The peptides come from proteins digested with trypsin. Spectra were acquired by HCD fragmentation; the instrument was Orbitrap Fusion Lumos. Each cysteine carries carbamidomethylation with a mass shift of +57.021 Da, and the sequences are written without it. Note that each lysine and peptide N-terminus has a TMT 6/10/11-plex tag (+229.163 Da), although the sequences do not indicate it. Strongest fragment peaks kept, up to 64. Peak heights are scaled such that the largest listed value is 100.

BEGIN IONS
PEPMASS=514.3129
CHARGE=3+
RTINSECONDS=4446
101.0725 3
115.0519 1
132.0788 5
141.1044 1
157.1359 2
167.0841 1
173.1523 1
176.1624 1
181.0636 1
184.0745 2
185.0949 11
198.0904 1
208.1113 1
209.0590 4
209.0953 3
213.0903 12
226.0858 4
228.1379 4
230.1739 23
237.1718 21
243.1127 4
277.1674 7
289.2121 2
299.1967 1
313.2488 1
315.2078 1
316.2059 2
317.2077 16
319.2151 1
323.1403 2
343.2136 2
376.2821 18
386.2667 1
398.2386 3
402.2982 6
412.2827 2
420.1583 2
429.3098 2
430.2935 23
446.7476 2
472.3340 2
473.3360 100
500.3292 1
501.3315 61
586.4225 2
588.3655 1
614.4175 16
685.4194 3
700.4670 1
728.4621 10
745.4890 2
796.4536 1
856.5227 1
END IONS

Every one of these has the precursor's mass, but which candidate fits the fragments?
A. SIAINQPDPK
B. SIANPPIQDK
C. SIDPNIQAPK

Option A: SIAINQPDPK. The b and y ion matches total 12 for A, 4 for B and 5 for C.

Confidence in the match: confident, 99%
Fragment ions:
- y2, 473.3360
- b3, 501.3315
- b2, 430.2935
- intact tag, 230.1739
- y2++, 237.1718
- y1, 376.2821
- b4, 614.4175
- b1, 317.2077
- PD internal, 213.0903
- PD-CO internal, 185.0949
- b5, 728.4621
- a2, 402.2982
- IN internal, 228.1379
- NQ internal, 243.1127
- y4, 685.4194
- y5-H2O++, 398.2386
- imm Q, 101.0725
- a4, 586.4225
- b2-H2O, 412.2827
- a1, 289.2121
- y4++, 343.2136
- a5, 700.4670
- b6, 856.5227
- y3, 588.3655
- y5-NH3, 796.4536